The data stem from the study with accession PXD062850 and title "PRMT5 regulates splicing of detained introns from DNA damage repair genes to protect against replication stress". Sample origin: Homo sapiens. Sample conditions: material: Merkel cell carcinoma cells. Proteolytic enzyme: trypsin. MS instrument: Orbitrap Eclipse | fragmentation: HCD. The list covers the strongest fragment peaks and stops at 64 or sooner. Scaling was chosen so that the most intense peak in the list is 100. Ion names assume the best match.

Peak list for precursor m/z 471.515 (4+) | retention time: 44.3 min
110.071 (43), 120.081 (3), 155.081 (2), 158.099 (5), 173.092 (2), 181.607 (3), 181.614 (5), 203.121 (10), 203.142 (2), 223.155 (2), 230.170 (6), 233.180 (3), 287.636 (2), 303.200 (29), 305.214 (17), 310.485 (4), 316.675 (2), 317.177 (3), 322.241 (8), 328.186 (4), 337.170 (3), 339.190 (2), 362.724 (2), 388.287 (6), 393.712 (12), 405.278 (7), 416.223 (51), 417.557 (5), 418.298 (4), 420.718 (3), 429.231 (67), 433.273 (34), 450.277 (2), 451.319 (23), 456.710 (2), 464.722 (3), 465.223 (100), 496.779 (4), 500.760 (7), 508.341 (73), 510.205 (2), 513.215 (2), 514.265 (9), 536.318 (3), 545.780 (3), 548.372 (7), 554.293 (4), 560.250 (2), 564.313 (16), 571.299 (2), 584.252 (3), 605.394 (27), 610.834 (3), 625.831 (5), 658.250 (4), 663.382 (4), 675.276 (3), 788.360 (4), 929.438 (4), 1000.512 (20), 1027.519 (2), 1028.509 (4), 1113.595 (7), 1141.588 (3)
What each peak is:
m/z 508.341: y2
m/z 110.071: Imm-H
m/z 433.273: b1
m/z 303.200: y3^2+
m/z 605.394: y3
m/z 451.319: y1
m/z 1000.512: a6
m/z 305.214: cleaved tag
m/z 564.313: b2
m/z 1113.595: a7
m/z 405.278: a1
m/z 929.438: b5
m/z 554.293: y7^2+
m/z 663.382: b3
m/z 1028.509: b6
m/z 610.834: y8^2+
m/z 536.318: a2
m/z 1141.588: b7
m/z 545.780: y7-NH3^2+
Matches: {"(tmtpro)-QMVIDVLHPGK(tmtpro), carrying a calcium ion in place of two protons (+37.947 Da) at an undetermined site": "high"}